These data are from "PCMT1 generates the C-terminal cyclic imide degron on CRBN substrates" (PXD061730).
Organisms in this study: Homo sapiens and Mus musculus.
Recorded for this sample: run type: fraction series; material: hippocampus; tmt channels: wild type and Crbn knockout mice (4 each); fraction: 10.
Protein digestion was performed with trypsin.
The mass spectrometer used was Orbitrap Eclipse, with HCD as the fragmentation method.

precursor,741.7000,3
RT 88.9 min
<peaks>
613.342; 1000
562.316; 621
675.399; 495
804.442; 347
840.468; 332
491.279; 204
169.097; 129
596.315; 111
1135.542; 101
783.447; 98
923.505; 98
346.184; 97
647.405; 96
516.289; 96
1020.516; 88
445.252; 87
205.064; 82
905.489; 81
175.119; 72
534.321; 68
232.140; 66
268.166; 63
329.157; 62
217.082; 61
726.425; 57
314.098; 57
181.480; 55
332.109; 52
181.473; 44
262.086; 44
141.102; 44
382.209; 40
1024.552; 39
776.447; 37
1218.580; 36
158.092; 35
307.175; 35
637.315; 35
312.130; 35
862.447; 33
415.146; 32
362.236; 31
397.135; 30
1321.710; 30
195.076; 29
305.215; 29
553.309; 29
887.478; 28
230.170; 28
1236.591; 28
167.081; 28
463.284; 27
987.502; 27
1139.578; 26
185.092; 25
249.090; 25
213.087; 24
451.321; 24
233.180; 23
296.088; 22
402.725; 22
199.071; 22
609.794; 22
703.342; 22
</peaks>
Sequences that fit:
* (tmtpro)-GEAIETDDTM(ox)GGIPAVNGR, high, 99%
Modified residues: a TMTpro tag on the N-terminus and oxidation on M10
Elemental formula: C85[13C]7H152N24[15N]2O35S
Calculated mass: 2222.0810 Da
Matched intensity: 90%
Source protein: Phosphatidylinositol 4-phosphate 5-kinase type-1 gamma (Pip5k1c, O70161)
Residues: 368-386
Observed mass: 2222.078 Da
Stretches of unproven order: none
Ion assignments: 613.342 [y6] | 562.316 [b3] | 675.399 [b4] | 804.442 [b5] | 840.468 [y9] | 491.279 [b2] | 169.097 [internal PA] | 596.315 [y6-NH3] | 1135.542 [b8] | 783.447 [y8] | 923.505 [y10-CH4SO] | 346.184 [y3] | 647.405 [a4] | 516.289 [y5] | 1020.516 [b7] | 445.252 [y4] | 205.064 [internal M(ox)G] | 905.489 [b6] | 175.119 [y1] | 534.321 [a3] | 232.140 [y2] | 268.166 [internal GIP] | 329.157 [y3-NH3] | 217.082 [internal TD] | 726.425 [y7] | 314.098 [internal TDD-H2O] | 332.109 [internal TDD] | 262.086 [internal M(ox)GG] | 141.102 [internal PA-CO] | 382.209 [internal PAVN] | 1024.552 [y11-CH4SO] | 776.447 [a5] | 1218.580 [b9-H2O] | 158.092 [y1-NH3] | 307.175 [y6^2] | 362.236 [b1] | 305.215 [cleaved tag] | 887.478 [b6-H2O] | 1236.591 [b9] | 463.284 [a2] | 987.502 [y10] | 1139.578 [y12-CH4SO] | 249.090 [internal TM(ox)] | 199.071 [internal TD-H2O]